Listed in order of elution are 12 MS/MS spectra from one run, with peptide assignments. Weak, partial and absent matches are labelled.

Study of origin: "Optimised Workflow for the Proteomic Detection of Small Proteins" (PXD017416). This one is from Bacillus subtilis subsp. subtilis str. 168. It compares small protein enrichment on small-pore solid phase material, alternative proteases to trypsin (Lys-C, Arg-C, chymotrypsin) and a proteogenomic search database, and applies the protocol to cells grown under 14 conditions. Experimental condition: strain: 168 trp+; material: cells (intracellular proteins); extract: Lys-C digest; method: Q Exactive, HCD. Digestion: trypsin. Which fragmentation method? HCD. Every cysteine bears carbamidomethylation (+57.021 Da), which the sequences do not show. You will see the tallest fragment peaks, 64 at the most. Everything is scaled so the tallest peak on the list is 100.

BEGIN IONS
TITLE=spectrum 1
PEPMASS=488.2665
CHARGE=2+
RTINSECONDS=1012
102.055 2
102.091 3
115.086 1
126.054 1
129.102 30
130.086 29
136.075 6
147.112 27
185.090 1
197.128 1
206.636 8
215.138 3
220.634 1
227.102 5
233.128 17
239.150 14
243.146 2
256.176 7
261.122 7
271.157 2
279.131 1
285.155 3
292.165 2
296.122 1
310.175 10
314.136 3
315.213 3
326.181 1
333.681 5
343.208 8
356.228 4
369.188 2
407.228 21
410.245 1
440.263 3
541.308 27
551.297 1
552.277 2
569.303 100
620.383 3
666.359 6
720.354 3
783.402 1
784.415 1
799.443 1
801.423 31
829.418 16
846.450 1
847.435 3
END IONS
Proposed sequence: VRSPEPYK
Estimated confidence: almost certain, 99%
Runners-up: -
Matched intensity: 91% | Bond coverage: 6 of 7 | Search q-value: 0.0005 | Protein: Large ribosomal subunit protein uL6 (rplF, P46898) | Order not shown by the fragments: V1-R2
Labelled peaks:
mz,ion
102.06,immonium E
129.10,y1-H2O
130.09,y1-NH3
136.08,immonium Y
147.11,y1
185.09,int. SP
220.63,b4²⁺
227.10,int. PE
233.13,int. PY-CO
239.15,b2-NH3
256.18,b2
261.12,int. PY
285.16,b5²⁺
292.17,y2-H2O
296.12,int. SPE-H2O
310.18,y2
314.14,int. SPE
315.21,a3
326.18,b3-NH3
333.68,b6²⁺
343.21,b3
407.23,y3
440.26,b4
541.31,a5
551.30,b5-H2O
552.28,b5-NH3
569.30,b5
666.36,b6
720.35,y6
801.42,a7
829.42,b7

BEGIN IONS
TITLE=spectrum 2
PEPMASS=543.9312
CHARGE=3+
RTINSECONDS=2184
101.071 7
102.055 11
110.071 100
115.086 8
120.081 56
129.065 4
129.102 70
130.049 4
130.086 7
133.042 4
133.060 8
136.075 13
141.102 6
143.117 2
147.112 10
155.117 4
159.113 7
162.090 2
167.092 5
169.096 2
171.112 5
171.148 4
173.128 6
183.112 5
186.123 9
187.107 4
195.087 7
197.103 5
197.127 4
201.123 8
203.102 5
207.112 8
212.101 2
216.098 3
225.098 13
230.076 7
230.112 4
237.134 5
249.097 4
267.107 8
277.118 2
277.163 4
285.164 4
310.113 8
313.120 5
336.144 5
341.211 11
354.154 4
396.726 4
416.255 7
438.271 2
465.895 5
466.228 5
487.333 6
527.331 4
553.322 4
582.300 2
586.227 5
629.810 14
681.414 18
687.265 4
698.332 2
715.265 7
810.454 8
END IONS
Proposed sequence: FSHGDFEEHGARIK
Estimated confidence: highly likely, 90%
Runners-up: -
Matched intensity: 69% | Bond coverage: 6 of 13 | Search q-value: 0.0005 | Protein: Pyruvate kinase (pyk, P80885) | Order not shown by the fragments: F1-S2, G4-E7, H9-G10, A11-I13
Labelled peaks:
mz,ion
101.07,int. GA-CO
102.06,immonium E
110.07,immonium H
120.08,immonium F
129.07,int. GA
129.10,y1-H2O
130.09,y1-NH3
147.11,y1
167.09,int. HG-CO
195.09,int. HG
197.10,int. SH-CO
207.11,a2
225.10,int. SH
249.10,int. EH-H2O
267.11,int. EH
277.12,int. FE
285.16,int. GAR
310.11,int. HGD
341.21,y6²⁺
354.15,b3-H2O
396.73,y7-H2O²⁺
465.90,y12³⁺
466.23,y12³⁺ iso1
487.33,y4
527.33,y5-NH3
629.81,y11²⁺
681.41,y6
810.45,y7

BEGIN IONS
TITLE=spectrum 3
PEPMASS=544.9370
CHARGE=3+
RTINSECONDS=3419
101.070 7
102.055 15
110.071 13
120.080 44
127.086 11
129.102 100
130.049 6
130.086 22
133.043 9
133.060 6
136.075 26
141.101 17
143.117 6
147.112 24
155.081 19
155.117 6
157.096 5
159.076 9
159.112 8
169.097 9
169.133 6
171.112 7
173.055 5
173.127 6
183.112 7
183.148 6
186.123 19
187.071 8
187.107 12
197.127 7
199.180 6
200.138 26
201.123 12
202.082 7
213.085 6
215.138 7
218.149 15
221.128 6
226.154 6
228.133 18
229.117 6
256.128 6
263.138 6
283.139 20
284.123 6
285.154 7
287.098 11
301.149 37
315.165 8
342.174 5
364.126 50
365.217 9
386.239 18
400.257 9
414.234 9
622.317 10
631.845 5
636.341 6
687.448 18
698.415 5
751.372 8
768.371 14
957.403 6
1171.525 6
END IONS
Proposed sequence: PGENVGRGGDDTLFAK
Estimated confidence: highly likely, 90%
Runners-up: -
Matched intensity: 39% | Bond coverage: 6 of 15 | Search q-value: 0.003 | Protein: Large ribosomal subunit protein bL27 (rpmA, P05657) | Order not shown by the fragments: N4-L13
Labelled peaks:
mz,ion
102.06,immonium E
120.08,immonium F
127.09,a2
129.10,y1-H2O
130.09,y1-NH3
147.11,y1
155.08,b2
183.11,y3²⁺
200.14,y2-H2O
201.12,y2-NH3
218.15,y2
256.13,a3
284.12,b3
365.22,y3
768.37,y15²⁺

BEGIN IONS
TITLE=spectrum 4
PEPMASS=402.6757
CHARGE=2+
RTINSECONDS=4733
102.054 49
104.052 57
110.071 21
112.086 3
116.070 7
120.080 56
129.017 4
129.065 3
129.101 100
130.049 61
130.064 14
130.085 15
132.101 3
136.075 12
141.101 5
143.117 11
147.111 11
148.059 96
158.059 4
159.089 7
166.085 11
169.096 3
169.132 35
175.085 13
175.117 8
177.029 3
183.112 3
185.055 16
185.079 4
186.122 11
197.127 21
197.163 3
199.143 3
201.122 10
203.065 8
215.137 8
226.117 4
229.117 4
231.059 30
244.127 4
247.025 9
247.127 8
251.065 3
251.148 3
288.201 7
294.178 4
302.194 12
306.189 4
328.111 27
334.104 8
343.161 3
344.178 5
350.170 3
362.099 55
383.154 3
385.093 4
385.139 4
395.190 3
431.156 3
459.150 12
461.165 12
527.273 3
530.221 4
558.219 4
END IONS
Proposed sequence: DDMVPVE
Estimated confidence: highly likely, 95%
Runners-up: -
Matched intensity: 42% | Bond coverage: 5 of 6 | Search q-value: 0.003 | Protein: DNA-directed RNA polymerase subunit beta' (rpoC, P37871) | Order not shown by the fragments: none
Labelled peaks:
mz,ion
102.05,immonium E
104.05,immonium M
130.05,y1-H2O
148.06,y1
203.07,a2
229.12,y2-H2O
231.06,b2
247.13,y2
334.10,a3
344.18,y3
362.10,b3
461.17,b4
530.22,a5
558.22,b5

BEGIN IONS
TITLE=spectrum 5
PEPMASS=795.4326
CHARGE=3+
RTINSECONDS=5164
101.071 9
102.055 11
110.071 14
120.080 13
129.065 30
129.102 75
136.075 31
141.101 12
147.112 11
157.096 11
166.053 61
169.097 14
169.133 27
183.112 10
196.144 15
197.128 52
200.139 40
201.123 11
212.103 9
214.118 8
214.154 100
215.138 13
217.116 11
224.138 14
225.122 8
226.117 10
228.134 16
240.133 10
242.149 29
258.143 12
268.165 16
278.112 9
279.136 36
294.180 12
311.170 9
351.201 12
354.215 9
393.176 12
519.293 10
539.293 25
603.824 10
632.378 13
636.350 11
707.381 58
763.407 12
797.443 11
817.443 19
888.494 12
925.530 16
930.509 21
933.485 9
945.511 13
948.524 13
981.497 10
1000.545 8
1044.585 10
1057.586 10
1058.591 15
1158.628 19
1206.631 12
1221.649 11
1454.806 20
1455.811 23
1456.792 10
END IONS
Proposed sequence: VGTYNPVAKPAEVKIDEELALK
Estimated confidence: more likely than not, 80%
Runners-up: -
Labelled peaks:
mz,ion
102.06,immonium E
129.10,a2
136.08,immonium Y
147.11,y1
157.10,b2
240.13,b3-H2O
258.14,b3
268.17,int. PVA
311.17,int. NPV
817.44,y7
925.53,y17²⁺
930.51,b9
1058.59,y9
1454.81,b14
1455.81,b14 iso1

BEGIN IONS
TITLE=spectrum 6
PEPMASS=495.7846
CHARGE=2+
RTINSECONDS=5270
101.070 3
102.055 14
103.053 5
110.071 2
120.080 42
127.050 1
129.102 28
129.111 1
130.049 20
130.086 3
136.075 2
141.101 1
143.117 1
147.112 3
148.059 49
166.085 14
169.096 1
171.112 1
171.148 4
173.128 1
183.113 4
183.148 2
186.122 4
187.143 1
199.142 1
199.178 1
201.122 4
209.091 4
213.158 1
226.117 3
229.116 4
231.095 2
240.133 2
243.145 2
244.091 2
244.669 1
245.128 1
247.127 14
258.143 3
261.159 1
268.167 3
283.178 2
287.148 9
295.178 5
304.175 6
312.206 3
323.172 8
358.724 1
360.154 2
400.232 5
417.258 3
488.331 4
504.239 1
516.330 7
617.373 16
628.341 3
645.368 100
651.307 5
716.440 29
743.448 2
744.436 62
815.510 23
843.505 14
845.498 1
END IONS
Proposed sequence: FRLVEVVE
Estimated confidence: almost certain, 99%
Runners-up: -
Matched intensity: 76% | Bond coverage: 6 of 7 | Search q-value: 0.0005 | Protein: Small ribosomal subunit protein uS17 (rpsQ, P12874) | Order not shown by the fragments: F1-R2
Labelled peaks:
mz,ion
102.06,immonium E
120.08,immonium F
129.11,immonium R
130.05,y1-H2O
148.06,y1
171.15,int. VV-CO
199.14,int. VV
213.16,int. LV
229.12,y2-H2O
247.13,y2
287.15,b2-NH3
304.18,b2
400.23,b3-NH3
417.26,b3
488.33,a4
516.33,b4
617.37,a5
628.34,b5-NH3
645.37,b5
716.44,a6
744.44,b6
815.51,a7
843.51,b7

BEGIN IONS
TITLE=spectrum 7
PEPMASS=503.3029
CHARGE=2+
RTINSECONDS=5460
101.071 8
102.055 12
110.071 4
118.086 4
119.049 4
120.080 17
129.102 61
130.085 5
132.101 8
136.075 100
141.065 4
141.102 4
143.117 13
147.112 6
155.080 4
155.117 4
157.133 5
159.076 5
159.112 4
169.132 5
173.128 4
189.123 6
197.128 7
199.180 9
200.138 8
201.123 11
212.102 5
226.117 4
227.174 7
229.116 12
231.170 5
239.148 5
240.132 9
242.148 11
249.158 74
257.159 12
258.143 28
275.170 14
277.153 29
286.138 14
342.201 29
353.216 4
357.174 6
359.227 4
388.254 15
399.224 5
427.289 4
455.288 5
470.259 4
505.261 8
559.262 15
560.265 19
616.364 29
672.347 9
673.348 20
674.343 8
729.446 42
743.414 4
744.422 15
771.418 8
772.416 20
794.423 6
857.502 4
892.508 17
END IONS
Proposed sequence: IYIIDLQK
Estimated confidence: almost certain, 99%
Runners-up: -
Matched intensity: 63% | Bond coverage: 6 of 7 | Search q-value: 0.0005 | Protein: Small ribosomal subunit protein uS2 (rpsB, P21464) | Order not shown by the fragments: I4-D5
Labelled peaks:
mz,ion
101.07,immonium Q
129.10,y1-H2O
130.09,y1-NH3
136.08,immonium Y
147.11,y1
199.18,int. II-CO
201.12,int. ID-CO
227.17,int. II
229.12,int. ID
242.15,int. LQ
249.16,a2
257.16,y2-H2O
258.14,y2-NH3
275.17,y2
277.15,b2
342.20,int. IID
357.17,int. DLQ
388.25,y3
470.26,int. IDLQ
505.26,int. YIID
616.36,y5
729.45,y6
892.51,y7

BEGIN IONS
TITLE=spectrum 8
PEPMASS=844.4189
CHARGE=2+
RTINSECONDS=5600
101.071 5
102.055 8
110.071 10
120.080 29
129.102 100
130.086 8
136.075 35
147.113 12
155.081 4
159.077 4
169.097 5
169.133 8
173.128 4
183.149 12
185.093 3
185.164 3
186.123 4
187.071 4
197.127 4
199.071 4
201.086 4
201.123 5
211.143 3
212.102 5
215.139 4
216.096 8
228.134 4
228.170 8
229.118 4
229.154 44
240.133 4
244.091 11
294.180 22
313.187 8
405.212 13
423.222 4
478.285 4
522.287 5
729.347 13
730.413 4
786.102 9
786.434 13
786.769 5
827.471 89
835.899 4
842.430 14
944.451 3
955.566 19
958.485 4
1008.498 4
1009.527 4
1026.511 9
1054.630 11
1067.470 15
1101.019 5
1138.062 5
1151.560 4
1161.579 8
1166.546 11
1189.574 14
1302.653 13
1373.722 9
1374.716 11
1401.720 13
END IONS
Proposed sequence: KGGFFGGADTEVVEFK
Estimated confidence: highly likely, 90%
Runners-up: -
Matched intensity: 33% | Bond coverage: 7 of 15 | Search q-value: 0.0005 | Protein: SPbeta prophage-derived uncharacterized protein YokE (yokE, O32002) | Order not shown by the fragments: K1-G2, G3-F5, G6-E11
Labelled peaks:
mz,ion
102.06,immonium E
120.08,immonium F
129.10,y1-H2O
130.09,y1-NH3
147.11,y1
169.10,b2-NH3
186.12,b2
294.18,y2
405.21,y3-H2O
423.22,y3
522.29,y4
835.90,p-NH3²⁺
1067.47,b11
1151.56,y11
1166.55,b12

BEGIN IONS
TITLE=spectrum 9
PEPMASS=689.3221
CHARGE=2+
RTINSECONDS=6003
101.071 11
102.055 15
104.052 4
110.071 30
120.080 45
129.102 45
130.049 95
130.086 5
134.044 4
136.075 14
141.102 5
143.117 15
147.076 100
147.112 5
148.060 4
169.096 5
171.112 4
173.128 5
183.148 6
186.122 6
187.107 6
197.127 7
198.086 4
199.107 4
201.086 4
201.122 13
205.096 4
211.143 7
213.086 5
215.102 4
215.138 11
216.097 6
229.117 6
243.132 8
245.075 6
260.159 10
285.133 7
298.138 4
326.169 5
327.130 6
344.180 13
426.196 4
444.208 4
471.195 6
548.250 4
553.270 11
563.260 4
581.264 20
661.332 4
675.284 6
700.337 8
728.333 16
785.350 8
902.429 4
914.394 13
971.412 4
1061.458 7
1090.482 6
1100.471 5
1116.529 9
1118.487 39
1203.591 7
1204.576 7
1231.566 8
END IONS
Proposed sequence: GGTEVHFGEFGIQ
Estimated confidence: almost certain, 99%
Runners-up: -
Matched intensity: 70% | Bond coverage: 9 of 12 | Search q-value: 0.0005 | Protein: Large ribosomal subunit protein uL16 (rplP, P14577) | Order not shown by the fragments: G1-T3, E4-V5
Labelled peaks:
mz,ion
101.07,immonium Q
102.06,immonium E
110.07,immonium H
120.08,immonium F
130.05,y1-NH3
143.12,int. GI-CO
147.08,y1
171.11,int. GI
198.09,b3-H2O
201.12,int. EV-CO
205.10,int. FG
216.10,b3
229.12,int. EV
243.13,y2-NH3
260.16,y2
285.13,int. HF
327.13,b4-H2O
426.20,b5-H2O
444.21,b5
471.20,int. HFGE
553.27,a6
563.26,b6-H2O
581.26,b6
700.34,a7
728.33,b7
785.35,b8
914.39,b9
1061.46,b10
1090.48,a11
1100.47,b11-H2O
1118.49,b11
1231.57,b12

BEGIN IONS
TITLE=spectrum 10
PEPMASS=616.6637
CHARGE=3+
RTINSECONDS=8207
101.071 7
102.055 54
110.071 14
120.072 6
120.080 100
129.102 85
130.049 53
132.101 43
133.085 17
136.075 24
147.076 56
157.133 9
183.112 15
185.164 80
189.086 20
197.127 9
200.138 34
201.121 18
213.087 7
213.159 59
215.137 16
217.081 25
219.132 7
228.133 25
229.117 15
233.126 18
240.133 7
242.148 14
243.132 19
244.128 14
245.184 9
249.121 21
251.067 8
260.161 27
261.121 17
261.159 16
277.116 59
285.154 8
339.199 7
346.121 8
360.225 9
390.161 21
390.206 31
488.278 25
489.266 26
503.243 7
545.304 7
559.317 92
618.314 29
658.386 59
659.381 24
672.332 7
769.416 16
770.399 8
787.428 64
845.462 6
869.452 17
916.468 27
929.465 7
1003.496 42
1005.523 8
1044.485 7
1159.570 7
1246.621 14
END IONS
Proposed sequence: VLFEISGVSEEVAREAL
Estimated confidence: almost certain, 99%
Runners-up: -
Matched intensity: 60% | Bond coverage: 11 of 16 | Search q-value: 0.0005 | Protein: Large ribosomal subunit protein uL16 (rplP, P14577) | Order not shown by the fragments: V1-L2, S6-V8, R14-A16
Labelled peaks:
mz,ion
102.06,immonium E
120.08,immonium F
132.10,y1
183.11,int. IS-H2O
185.16,a2
189.09,int. SE-CO
201.12,int. IS
213.16,b2
215.14,int. EI-CO
217.08,int. SE
229.12,int. EV
243.13,int. EI
244.13,int. SGV
249.12,int. FE-CO
261.16,int. LF
277.12,int. FE
346.12,int. SEE
360.23,b3
488.28,y4
489.27,b4
559.32,y5
658.39,y6
769.42,y7-H2O
770.40,y7-NH3
787.43,y7
845.46,b8
916.47,y8
1003.50,y9
1246.62,y12

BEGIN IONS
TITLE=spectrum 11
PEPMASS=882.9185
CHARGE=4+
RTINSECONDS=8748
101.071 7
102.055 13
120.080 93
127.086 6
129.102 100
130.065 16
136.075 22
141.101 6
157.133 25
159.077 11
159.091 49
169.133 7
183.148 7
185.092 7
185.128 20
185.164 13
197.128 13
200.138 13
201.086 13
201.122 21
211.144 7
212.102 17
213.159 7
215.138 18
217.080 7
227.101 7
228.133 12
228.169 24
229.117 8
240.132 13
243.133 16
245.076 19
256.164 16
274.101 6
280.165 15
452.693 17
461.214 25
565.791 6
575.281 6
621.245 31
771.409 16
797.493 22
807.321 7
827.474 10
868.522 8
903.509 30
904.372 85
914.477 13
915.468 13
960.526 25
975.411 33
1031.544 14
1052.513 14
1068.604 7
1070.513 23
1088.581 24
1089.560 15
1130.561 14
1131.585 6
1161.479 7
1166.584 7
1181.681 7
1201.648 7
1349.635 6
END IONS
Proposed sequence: AIVKATDQ[Deamidated]SFSAETSEGVVLADFWAPWCGPCK
Estimated confidence: more likely than not, 65%
Runners-up: AIVKATDQSFSAETSEGVVLADFWAPWCGPCK at M+1 (less likely, 15%)
A deamidated peptide is hard to tell from a heavier isotope of the unmodified one.
Labelled peaks, assuming the first:
mz,ion
102.06,immonium E
120.08,immonium F
129.10,y1-H2O
157.13,a2
159.09,immonium W
185.13,b2
256.16,int. GVV
274.10,int. SEG
452.69,y7²⁺
461.21,y4
575.28,b11²⁺
621.25,y5
807.32,y6
904.37,y7
915.47,b9
975.41,y8
1161.48,y9
1349.64,b13

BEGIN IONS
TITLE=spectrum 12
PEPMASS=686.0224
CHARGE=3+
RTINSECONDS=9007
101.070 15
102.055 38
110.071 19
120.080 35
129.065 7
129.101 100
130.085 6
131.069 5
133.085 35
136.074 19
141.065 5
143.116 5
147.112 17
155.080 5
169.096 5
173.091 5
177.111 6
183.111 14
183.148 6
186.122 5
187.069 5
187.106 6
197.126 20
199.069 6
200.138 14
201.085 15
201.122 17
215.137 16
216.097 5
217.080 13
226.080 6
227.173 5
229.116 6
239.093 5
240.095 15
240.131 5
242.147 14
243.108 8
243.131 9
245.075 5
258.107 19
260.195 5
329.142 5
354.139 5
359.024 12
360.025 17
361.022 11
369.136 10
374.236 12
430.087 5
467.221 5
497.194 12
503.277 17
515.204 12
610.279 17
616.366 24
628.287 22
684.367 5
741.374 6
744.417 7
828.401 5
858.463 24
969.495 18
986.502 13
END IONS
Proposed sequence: EGAEQIISEIQNQLQ[Deamidated]NLK
Estimated confidence: highly likely, 95%
Runners-up: -
Matched intensity: 49% | Bond coverage: 13 of 17 | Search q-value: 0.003 | Protein: Transition state regulatory protein AbrB (abrB, P08874) | Order not shown by the fragments: E1-G2, E4-Q5, E9-Q11
Labelled peaks:
mz,ion
101.07,immonium Q
102.06,a1
129.10,y1-H2O
130.09,y1-NH3
147.11,y1
187.07,b2
240.10,b3-H2O
258.11,b3
260.20,y2
329.14,int. AEQ
369.14,b4-H2O
374.24,y3
497.19,b5-H2O
503.28,y4
515.20,b5
610.28,b6-H2O
616.37,y5
628.29,b6
741.37,b7
744.42,y6
828.40,b8
858.46,y7
969.50,y8-NH3